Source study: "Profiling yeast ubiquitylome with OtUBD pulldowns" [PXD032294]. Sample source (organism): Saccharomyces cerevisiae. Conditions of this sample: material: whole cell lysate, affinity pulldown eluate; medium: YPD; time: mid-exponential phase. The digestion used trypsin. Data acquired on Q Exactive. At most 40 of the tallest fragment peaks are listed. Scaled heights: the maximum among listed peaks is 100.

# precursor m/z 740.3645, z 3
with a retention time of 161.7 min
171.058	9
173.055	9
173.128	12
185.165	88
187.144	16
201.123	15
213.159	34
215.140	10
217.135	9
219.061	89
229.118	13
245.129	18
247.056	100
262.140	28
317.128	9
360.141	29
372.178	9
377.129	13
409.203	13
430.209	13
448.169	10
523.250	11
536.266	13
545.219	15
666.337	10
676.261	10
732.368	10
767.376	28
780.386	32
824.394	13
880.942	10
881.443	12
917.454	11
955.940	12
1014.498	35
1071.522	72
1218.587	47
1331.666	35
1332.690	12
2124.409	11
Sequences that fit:
- LVPC(mmts)LNAMLFGPHGSINFDK	0.99
Modifications: methylthio (MMTS) blocking on C4 | Calculated mass: 2218.0737 Da | Cleavages seen: 13 of 19 | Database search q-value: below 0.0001 | From protein: rDNA transcriptional regulator POL5 (POL5, P39985) | Measured neutral mass: 2218.072 Da | Residues whose order the peaks leave open: L1-V2, P3-C4, A7-M8, G14-I16, D19-K20
Ions assigned:
171.058	9 ?
173.055	9 ?
173.128	12 internal-SI-28
185.165	88 a2
187.144	16 ?
201.123	15 internal-SI
213.159	34 b2
215.140	10 ?
217.135	9 internal-ML-28
219.061	89 internal-PC(mmts)-28
229.118	13 ?
245.129	18 internal-ML
247.056	100 internal-PC(mmts)
262.140	28 y2
317.128	9 internal-NAM
360.141	29 internal-PC(mmts)L
372.178	9 ?
377.129	13 internal-C(mmts)LN
409.203	13 y3
430.209	13 internal-LNAM
448.169	10 internal-C(mmts)LNA
523.250	11 y4
536.266	13 y10^2+
545.219	15 internal-PC(mmts)LNA
666.337	10 y12^2+
676.261	10 internal-PC(mmts)LNAM
732.368	10 ?
767.376	28 y14^2+
780.386	32 y7
824.394	13 y15^2+
880.942	10 y16^2+
881.443	12 y16^2+ iso1
917.454	11 y8
955.940	12 ?
1014.498	35 y9
1071.522	72 y10
1218.587	47 y11
1331.666	35 y12
1332.690	12 ?
2124.409	11 ?